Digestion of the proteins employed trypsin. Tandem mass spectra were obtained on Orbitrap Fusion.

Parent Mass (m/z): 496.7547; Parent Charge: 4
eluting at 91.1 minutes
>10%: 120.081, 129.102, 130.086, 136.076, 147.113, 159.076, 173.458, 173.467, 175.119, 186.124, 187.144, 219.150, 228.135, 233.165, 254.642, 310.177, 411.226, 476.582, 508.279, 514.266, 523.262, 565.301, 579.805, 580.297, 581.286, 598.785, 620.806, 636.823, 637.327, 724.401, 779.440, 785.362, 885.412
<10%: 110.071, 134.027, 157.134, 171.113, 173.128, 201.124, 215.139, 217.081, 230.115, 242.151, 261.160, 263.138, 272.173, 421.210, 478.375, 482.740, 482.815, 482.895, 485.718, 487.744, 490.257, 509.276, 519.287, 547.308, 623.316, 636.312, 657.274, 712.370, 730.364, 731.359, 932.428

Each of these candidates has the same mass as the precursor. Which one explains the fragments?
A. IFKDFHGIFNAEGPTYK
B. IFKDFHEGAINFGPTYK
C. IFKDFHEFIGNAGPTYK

Pick B, IFKDFHEGAINFGPTYK. Count of matched b and y ions: 7 for A, 12 for B and 7 for C.

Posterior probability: 99%
Fragment annotation: {"110.071": "immonium H", "120.081": "immonium F", "129.102": "y1-H2O", "130.086": "y1-NH3", "136.076": "immonium Y", "147.113": "y1", "186.124": "b3-H2O++", "228.135": "internal-IN", "233.165": "a2", "242.151": "internal-GAI", "254.642": "y4++", "261.160": "b2", "310.177": "y2", "411.226": "y3", "487.744": "b8++", "508.279": "y4", "523.262": "b9++", "565.301": "y5", "579.805": "b10++", "636.823": "b11++", "637.327": "b11++ isotope", "712.370": "y6", "730.364": "b13-NH3++"}